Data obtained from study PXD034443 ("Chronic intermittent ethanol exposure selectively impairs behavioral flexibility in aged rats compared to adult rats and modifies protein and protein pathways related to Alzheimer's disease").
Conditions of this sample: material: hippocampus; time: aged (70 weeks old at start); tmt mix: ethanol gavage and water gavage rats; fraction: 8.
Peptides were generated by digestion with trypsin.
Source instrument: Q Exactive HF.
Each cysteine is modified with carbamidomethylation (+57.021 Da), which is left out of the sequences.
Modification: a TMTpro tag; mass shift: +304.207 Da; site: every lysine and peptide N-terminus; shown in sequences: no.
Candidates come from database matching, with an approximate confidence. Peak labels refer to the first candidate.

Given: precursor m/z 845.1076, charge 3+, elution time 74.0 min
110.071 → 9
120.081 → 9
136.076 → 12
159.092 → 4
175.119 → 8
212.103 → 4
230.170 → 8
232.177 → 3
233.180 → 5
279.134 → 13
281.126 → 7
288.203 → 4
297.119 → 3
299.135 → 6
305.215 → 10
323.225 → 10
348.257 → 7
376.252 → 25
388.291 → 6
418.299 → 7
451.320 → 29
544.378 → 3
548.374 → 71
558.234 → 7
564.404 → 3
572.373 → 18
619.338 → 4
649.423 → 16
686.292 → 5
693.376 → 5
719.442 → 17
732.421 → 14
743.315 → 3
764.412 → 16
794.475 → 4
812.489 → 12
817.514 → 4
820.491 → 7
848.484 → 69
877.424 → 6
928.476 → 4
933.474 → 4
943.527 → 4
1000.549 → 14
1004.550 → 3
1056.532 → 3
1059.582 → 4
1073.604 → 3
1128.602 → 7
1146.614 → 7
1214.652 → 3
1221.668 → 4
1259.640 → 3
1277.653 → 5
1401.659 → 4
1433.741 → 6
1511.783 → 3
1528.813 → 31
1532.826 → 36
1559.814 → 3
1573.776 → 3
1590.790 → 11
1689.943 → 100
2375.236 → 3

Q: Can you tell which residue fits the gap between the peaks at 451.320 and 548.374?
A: The gap is 97.054, which matches proline (P), residue mass 97.053.

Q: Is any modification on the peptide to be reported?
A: No modification to report.

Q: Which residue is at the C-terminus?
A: That is lysine (K).

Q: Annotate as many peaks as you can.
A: {"F immonium": 120.081, "Y immonium": 136.076, "PGG internal": 212.103, "PGGS internal": 299.135, "intact tag": 305.215, "a_1": 348.257, "b_1": 376.252, "y_1": 451.320, "a_3": 544.378, "y_2": 548.374, "PGGSMQ internal": 558.234, "b_3": 572.373, "y_3": 649.423, "b_4": 719.442, "y_4-H2O": 794.475, "y_4": 812.489, "a_5": 820.491, "b_5": 848.484, "y_5": 943.527, "y_6": 1000.549, "b_8": 1059.582, "y_7": 1128.602, "b_9": 1146.614, "b_10-H2O": 1259.640, "b_10": 1277.653, "b_13-NH3": 1573.776, "b_13": 1590.790}

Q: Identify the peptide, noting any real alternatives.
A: APVFEPGGSMQQGMYTPK [0.99]

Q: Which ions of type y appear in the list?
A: y1, y2, y3, y4, y5, y6 and y7.